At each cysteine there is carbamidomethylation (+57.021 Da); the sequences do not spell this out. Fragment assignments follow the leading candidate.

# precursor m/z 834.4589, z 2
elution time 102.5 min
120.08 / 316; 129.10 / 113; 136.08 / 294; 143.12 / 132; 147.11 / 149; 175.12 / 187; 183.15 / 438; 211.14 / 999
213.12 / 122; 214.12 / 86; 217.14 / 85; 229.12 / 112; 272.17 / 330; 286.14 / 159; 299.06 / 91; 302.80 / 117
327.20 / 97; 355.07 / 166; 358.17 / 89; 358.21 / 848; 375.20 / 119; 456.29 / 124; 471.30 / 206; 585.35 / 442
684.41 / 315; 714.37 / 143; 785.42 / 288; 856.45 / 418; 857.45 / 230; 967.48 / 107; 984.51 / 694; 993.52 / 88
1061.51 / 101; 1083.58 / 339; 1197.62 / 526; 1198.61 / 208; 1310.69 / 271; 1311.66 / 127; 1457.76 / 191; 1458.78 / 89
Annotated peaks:
immonium F: 120.08
y1: 175.12
a2: 183.15
b2: 211.14
internal-NV: 214.12
y2: 272.17
internal-LNV: 327.20
b3: 358.21
internal-FLN: 375.20
y4: 456.29
b4: 471.30
b5: 585.35
b6: 684.41
y6: 714.37
y7: 785.42
y8: 856.45
y9-NH3: 967.48
y9: 984.51
b10: 1083.58
y11: 1197.62
y12: 1310.69
y13: 1457.76
Ranking:
  (+26)-LAFLNVQAAEEALPR, 85%
Precursor error: -0.6 ppm | Share of listed intensity explained: 75% | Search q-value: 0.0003 | Protein: Glycerol-3-phosphate dehydrogenase, mitochondrial (Gpd2, Q64521) | Position in protein: 558-572 | Measured neutral mass: 1666.903 Da

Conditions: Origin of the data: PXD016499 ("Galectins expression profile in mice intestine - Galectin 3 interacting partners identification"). Organism(s): Mus musculus. Conditions of this sample: strain: C57BL/6; material: jejunum enterocytes. Peptides were generated by digestion with trypsin. Peptides were fragmented with HCD.